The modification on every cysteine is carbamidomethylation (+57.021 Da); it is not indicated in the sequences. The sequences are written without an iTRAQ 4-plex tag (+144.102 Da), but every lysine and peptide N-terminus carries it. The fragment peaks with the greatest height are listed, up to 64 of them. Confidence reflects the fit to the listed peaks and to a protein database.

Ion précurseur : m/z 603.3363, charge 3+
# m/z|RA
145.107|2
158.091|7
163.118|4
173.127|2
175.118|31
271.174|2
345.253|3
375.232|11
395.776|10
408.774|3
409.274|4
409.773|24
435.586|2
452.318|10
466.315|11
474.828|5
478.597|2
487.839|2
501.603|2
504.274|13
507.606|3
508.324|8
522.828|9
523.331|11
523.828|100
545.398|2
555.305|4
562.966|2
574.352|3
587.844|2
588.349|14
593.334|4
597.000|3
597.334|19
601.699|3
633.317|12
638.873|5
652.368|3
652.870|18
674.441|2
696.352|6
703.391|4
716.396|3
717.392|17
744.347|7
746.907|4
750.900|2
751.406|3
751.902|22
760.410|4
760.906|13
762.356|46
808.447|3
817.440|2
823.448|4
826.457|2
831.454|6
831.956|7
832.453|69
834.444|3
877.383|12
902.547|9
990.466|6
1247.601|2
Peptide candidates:
1. KKELDEEESIR (very high)
Monoisotopic mass: 1807.0053 Da
Share of listed intensity explained: 63%
Cleavages seen: 10 of 10
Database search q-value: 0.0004
Taxon: Homo sapiens
Ions assigned:
| m/z | ion |
|---|---|
| 145.107 | cleaved tag |
| 158.091 | y1-NH3 |
| 175.118 | y1 |
| 271.174 | y2-NH3 |
| 345.253 | b2++ |
| 375.232 | y3 |
| 409.773 | b3++ |
| 466.315 | b4++ |
| 504.274 | y4 |
| 523.828 | b5++ |
| 588.349 | b6++ |
| 597.334 | precursor-H2O+++ |
| 633.317 | y5 |
| 652.870 | b7++ |
| 696.352 | y10++ |
| 717.392 | b8++ |
| 744.347 | y6-H2O |
| 751.902 | b9-H2O++ |
| 760.906 | b9++ |
| 762.356 | y6 |
| 808.447 | b10-H2O++ |
| 817.440 | b10++ |
| 877.383 | y7 |
| 990.466 | y8 |

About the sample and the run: The sample material stems from Homo sapiens. The sample: strain: HCT116; material: cells; health: colorectal cancer; itraq mix: metastatic clone (116, 117) vs non-metastatic parent clone (114, 115). The protease here was trypsin. These spectra were measured on LTQ Orbitrap Velos.